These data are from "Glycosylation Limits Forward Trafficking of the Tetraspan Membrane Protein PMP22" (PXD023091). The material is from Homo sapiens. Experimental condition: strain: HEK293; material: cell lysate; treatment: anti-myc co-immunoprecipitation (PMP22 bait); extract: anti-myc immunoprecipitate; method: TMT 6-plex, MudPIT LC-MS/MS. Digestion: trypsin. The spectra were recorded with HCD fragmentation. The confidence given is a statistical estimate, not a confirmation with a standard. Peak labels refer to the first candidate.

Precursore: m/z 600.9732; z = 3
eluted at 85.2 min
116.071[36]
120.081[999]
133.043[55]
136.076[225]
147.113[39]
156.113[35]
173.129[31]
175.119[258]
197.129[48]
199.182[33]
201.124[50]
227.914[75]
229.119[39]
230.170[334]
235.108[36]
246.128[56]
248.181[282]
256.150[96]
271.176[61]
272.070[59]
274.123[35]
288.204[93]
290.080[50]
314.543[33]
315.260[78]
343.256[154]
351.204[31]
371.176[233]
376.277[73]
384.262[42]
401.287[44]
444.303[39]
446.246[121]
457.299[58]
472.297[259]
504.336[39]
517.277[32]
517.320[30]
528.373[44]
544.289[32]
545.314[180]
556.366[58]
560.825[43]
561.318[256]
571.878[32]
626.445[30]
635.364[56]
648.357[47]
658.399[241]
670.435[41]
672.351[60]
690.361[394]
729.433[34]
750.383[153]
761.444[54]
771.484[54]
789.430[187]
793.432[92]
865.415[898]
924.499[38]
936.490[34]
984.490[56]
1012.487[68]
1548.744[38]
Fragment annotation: Imm-F at 120.08, b5 at 865.42, y5 at 690.36, tag ion at 230.17, b2 at 472.30, y1 at 175.12, y4 at 561.32, Imm-Y at 136.08, y6 at 789.43, b1 at 343.26, b4 at 750.38, y2 at 288.20, a1 at 315.26, b6 at 1012.49, y2-NH3 at 271.18, y5-H2O at 672.35, int(EC(cam)-H2O) at 272.07, int(C(cam)L-CO) at 246.13, b3 at 635.36, a6 at 984.49, Imm-C(cam) at 133.04, int(EC(cam)) at 290.08, int(VE-CO) at 201.12, y3 at 401.29, y3-NH3 at 384.26, int(VE) at 229.12, a2 at 444.30, int(C(cam)L) at 274.12, y7 at 936.49, y4-NH3 at 544.29
Best candidate: (tmt)-IEYDDFVEC(cam)LLR (high)
Share of listed intensity explained: 68%
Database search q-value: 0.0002
Protein's organism: Homo sapiens
Observed mass: 1799.898 Da
Order not fixed by the main ion series: none